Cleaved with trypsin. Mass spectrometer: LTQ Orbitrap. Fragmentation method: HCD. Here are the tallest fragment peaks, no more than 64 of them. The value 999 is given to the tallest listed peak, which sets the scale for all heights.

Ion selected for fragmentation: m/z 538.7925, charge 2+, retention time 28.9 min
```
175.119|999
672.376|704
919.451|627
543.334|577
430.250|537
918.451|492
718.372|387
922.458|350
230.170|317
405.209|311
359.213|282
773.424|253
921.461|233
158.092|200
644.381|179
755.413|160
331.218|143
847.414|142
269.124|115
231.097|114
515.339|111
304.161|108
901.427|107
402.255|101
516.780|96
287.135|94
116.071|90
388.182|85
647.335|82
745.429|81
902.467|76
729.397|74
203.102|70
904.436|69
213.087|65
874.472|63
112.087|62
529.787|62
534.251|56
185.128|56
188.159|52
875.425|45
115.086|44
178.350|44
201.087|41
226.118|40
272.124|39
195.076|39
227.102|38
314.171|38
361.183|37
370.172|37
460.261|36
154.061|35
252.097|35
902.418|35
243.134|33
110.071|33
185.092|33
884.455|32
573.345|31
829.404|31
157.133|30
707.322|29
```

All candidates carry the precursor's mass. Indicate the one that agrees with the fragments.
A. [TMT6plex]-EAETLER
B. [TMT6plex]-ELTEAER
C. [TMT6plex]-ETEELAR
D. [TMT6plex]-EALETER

The answer is D.

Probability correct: 0.99
Ions assigned: 175.119 (y1+), 304.161 (y2+), 405.209 (y3+), 534.251 (y4+), 647.335 (y5+), 718.372 (y6+), 359.213 (b1+), 430.250 (b2+), 543.334 (b3+), 672.376 (b4+), 773.424 (b5+), 902.467 (b6+), 158.092 (y1-NH3+), 287.135 (y2-NH3+), 388.182 (y3-NH3+), 755.413 (b5-H2O+), 884.455 (b6-H2O+), 331.218 (a1+), 402.255 (a2+), 515.339 (a3+), 644.381 (a4+), 745.429 (a5+), 874.472 (a6+), 529.787 (precursor-H2O++), 157.133 (AL-CO internal), 185.128 (AL internal), 203.102 (ET-CO internal), 213.087 (ET-H2O internal), 231.097 (ET internal), 243.134 (LE internal), 314.171 (ALE internal), 112.087 (imm. R-NH3), 230.170 (tag ion)